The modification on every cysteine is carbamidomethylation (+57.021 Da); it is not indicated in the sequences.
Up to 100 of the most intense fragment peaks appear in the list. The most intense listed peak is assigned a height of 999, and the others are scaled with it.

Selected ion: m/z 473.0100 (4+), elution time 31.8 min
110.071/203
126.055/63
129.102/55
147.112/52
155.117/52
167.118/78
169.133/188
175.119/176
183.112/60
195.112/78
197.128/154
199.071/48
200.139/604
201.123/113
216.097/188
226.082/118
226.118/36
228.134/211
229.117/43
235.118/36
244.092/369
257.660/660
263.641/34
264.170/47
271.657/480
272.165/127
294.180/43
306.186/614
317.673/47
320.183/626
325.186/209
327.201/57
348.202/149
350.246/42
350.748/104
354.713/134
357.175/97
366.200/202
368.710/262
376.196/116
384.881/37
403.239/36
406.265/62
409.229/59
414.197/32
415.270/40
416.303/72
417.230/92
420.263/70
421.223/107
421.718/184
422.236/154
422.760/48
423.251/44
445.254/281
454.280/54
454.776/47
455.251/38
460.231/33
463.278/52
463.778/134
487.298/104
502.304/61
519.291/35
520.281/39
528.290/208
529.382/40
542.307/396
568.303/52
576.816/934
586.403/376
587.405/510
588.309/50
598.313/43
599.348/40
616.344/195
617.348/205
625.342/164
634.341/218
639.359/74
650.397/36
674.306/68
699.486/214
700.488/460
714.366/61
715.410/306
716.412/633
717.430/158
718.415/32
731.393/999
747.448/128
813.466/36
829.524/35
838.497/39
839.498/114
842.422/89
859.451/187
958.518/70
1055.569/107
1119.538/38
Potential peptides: {"PLHPPPPPPVQPPQHPR at M+1": "fairly high, 90%"}
Molecular formula: C89H134N26O20
Intensity explained: 44%
Protein's organism: Homo sapiens
Precursor neutral mass: 1888.011 Da (M+1 peak)
Residues the ladder does not order: P1-H3, P13-Q14, H15-P16
Fragment matches: 175.119 y1, 409.229 y3, 634.341 y5, 317.673 y5²⁺, 731.393 y6, 366.200 y6²⁺, 859.451 y7, 958.518 y8, 1055.569 y9, 528.290 y9²⁺, 576.816 y10²⁺, 384.881 y10³⁺, 625.342 y11²⁺, 348.202 b3, 445.254 b4, 542.307 b5, 271.657 b5²⁺, 639.359 b6, 320.183 b6²⁺, 368.710 b7²⁺, 714.366 y6-NH3, 842.422 y7-NH3, 421.718 y7-NH3²⁺, 568.303 y10-NH3²⁺, 294.180 internal PPV, 325.186 internal PVQ, 422.236 internal PPVQ, 460.231 internal PPQH, 519.291 internal PPPVQ, 616.344 internal PPPPVQ, 110.071 Imm-H, 617.348 internal PPPPVQ iso1

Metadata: The sample is from Homo sapiens. The proteins underwent trypsin digestion. The data were collected using HCD fragmentation.